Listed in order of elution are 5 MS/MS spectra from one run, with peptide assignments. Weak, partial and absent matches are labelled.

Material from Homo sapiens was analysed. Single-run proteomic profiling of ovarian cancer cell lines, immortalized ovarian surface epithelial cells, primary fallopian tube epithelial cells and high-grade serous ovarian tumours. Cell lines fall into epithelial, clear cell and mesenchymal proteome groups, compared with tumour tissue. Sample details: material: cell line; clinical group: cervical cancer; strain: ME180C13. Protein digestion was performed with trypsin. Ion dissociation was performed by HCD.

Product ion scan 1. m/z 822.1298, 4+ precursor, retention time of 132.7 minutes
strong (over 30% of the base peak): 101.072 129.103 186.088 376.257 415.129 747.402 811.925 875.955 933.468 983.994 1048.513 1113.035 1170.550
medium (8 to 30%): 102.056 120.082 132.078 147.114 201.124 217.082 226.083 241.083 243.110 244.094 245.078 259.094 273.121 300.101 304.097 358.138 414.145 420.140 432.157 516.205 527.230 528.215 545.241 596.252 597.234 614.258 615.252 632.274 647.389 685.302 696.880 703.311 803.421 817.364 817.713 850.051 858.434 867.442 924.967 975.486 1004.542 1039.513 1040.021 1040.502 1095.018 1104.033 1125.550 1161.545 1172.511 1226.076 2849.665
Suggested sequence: QGMDLSANQDEETDQETFQLEIDRDTKK picked at isotope +1 (toss-up, 60%); QGMDLSAN(deam)QDEETDQETFQLEIDRDTKK (long shot, 15%); QGMDLSANQ(deam)DEETDQETFQLEIDRDTKK (long shot, 10%)
Fragment matches, assuming the first: y1 (147.114), y3 (376.257), y5 (647.389), y8 (1004.542), y11(2+) (696.880), y12(2+) (747.402), y13(2+) (811.925), y14(2+) (875.955), y15(2+) (933.468), y16(2+) (983.994), y17(2+) (1048.513), y18(2+) (1113.035), y19(2+) (1170.550), b2 (186.088), b4 (432.157), b5 (545.241), b6 (632.274), b7 (703.311), y1-18 (129.103), y14-17(2+) (867.442), y16-17(2+) (975.486), y17-18(2+) (1039.513), y18-18(2+) (1104.033), y19-18(2+) (1161.545), y20-17(2+) (1226.076), b3-17 (300.101), b4-18 (414.145), b4-17 (415.129), b5-18 (527.230), b5-17 (528.215), b6-18 (614.258), b6-17 (615.252), b7-18 (685.302), a1 (101.072), internal-LS (201.124), internal-TD (217.082), internal-EE-18 (241.083), internal-NQ (243.110), internal-QD (244.094), internal-DE (245.078), internal-EE (259.094), internal-SAN (273.121), internal-GMD (304.097), internal-NQD (358.138), imm(E) (102.056), imm(F) (120.082), y17-18(2+) 13C (1040.021)

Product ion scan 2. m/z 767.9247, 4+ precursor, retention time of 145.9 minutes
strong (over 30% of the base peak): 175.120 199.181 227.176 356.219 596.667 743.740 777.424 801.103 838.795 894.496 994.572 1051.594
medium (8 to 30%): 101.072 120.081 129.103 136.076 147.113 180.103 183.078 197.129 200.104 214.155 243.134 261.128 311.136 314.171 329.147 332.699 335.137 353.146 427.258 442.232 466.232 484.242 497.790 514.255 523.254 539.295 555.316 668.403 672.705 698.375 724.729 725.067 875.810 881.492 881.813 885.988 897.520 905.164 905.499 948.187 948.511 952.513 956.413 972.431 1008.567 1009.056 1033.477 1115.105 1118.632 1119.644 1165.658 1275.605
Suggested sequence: LLEAQIATGGVIDPVHSHRVPVDVAYRR (very likely, 90%)
Modified residues: none
Precursor mass error: +0.6 ppm
Order not shown by the fragments: G10-V11, I12-D13, P14-D23, V24-R27
Fragment matches: y1 (175.120), y5(2+) (332.699), y15(2+) (894.496), y15(3+) (596.667), y17(3+) (672.705), y19(3+) (724.729), y20(2+) (1115.105), y20(3+) (743.740), y21(3+) (777.424), y22(3+) (801.103), y23(3+) (838.795), y24(3+) (881.492), y25(3+) (905.164), y26(3+) (948.187), b2 (227.176), b3 (356.219), b4 (427.258), b5 (555.316), b6 (668.403), y15-17(2+) (885.988), a2 (199.181), internal-PV (197.129), internal-AQ (200.104), internal-LE (243.134), internal-EAQ-18 (311.136), internal-LEA (314.171), internal-EAQ (329.147), internal-LEAQ (442.232), imm(Q) (101.072), imm(Y) (136.076), y19(3+) 13C (725.067), y25(3+) 13C (905.499)

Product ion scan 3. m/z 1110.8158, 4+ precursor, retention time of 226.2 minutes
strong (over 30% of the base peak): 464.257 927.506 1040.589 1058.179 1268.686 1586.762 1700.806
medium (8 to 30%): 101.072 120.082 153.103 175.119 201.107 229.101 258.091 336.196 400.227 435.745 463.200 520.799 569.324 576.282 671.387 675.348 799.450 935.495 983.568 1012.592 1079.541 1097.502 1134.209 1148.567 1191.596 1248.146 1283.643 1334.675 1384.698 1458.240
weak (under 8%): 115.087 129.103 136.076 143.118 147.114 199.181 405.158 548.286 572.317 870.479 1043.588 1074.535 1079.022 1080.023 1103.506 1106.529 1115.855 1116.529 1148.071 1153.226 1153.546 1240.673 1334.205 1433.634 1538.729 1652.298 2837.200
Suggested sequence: RAVSTGVQAGIPMPC(cam)FTTALSFYDGYRHEMLPASLIQAQR (very likely, 90%)
Modified residues: carbamidomethylation on C15
Precursor mass error: +8.2 ppm
Order not shown by the fragments: R1-G6, P14-C15, Y23-D24, G25-L31, P32-Q39
Fragment matches: y1 (175.119), y9 (983.568), y16(2+) (935.495), y18(2+) (1074.535), y19(2+) (1148.071), y20(2+) (1191.596), y21(2+) (1248.146), y22(2+) (1283.643), y24(2+) (1384.698), y25(2+) (1458.240), y27(2+) (1586.762), y27(3+) (1058.179), y28(2+) (1652.298), y29(2+) (1700.806), y29(3+) (1134.209), b6 (572.317), b7 (671.387), b7(2+) (336.196), b8 (799.450), b8(2+) (400.227), b9 (870.479), b9(2+) (435.745), b10 (927.506), b10(2+) (464.257), b11 (1040.589), b11(2+) (520.799), b12(2+) (569.324), b13 (1268.686), b31(3+) (1153.226), a11 (1012.592), internal-PM-28 (201.107), internal-PM (229.101), internal-PC(cam) (258.091), internal-PC(cam)F (405.158), imm(Q) (101.072), imm(F) (120.082), imm(Y) (136.076), y19(2+) 13C (1148.567)

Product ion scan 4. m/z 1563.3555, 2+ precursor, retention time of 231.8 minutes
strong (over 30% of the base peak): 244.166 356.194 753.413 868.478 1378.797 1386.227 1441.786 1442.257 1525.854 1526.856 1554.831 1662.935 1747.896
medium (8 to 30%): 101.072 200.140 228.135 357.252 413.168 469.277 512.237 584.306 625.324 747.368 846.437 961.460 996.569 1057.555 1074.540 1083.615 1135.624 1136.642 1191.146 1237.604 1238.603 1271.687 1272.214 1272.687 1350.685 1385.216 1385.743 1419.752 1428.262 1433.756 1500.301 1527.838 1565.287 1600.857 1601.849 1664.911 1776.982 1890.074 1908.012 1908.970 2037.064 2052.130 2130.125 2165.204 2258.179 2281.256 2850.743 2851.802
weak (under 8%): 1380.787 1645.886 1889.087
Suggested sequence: NLQLDYVDLYLIHFPVSVKPGEEVIPK (near certain, 99%)
Modified residues: none
Precursor mass error: +3.7 ppm
Order not shown by the fragments: N1-L2, P15-V18, P20-V24, P26-K27
Fragment matches: y2 (244.166), y3 (357.252), y8 (868.478), y9 (996.569), y13 (1378.797), y14 (1525.854), y15 (1662.935), y17 (1889.087), y18 (2052.130), y19 (2165.204), y22(2+) (1271.687), y24(2+) (1385.743), b2 (228.135), b3 (356.194), b4 (469.277), b5 (584.306), b6 (747.368), b7 (846.437), b8 (961.460), b9 (1074.540), b10 (1237.604), b11 (1350.685), b13 (1600.857), b14 (1747.896), b18 (2130.125), b19 (2258.179), b24(2+) (1385.216), b25(2+) (1441.786), y7-18 (753.413), y15-17 (1645.886), a2 (200.140), precursor-17(2+) (1554.831), internal-PGEE (413.168), internal-PGEEV (512.237), imm(Q) (101.072), b10 13C (1238.603), y14 13C (1526.856), b13 13C (1601.849)

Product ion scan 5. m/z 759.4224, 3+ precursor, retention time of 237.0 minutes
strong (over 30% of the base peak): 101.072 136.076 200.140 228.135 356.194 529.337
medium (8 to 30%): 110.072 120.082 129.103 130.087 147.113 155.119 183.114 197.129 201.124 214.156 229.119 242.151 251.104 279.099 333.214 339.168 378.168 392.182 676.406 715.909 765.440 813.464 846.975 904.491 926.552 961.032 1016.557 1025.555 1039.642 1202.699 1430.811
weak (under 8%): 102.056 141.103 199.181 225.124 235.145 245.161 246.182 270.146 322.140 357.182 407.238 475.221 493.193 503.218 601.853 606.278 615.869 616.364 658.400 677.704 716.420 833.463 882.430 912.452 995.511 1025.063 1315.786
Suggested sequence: NLQLDYVDLYLIHFPVSVK (near certain, 99%)
Modified residues: none
Precursor mass error: +8.8 ppm
Order not shown by the fragments: N1-L2, P15-V16
Fragment matches: y1 (147.113), y2 (246.182), y3 (333.214), y5 (529.337), y6 (676.406), y7 (813.464), y7(2+) (407.238), y8 (926.552), y9 (1039.642), y10 (1202.699), y10(2+) (601.853), y11 (1315.786), y11(2+) (658.400), y12 (1430.811), y12(2+) (715.909), y13(2+) (765.440), y14(2+) (846.975), y15(2+) (904.491), y16(2+) (961.032), y17(2+) (1025.063), b2 (228.135), b3 (356.194), y1-18 (129.103), y1-17 (130.087), y17-17(2+) (1016.557), b3-17 (339.168), a2 (200.140), internal-PV (197.129), internal-LD-28 (201.124), internal-LQ-28 (214.156), internal-LD (229.119), internal-LQ (242.151), internal-DY-28 (251.104), internal-DY (279.099), internal-DYV (378.168), internal-LDY (392.182), internal-DYVD (493.193), imm(Q) (101.072), imm(H) (110.072), imm(F) (120.082), imm(Y) (136.076)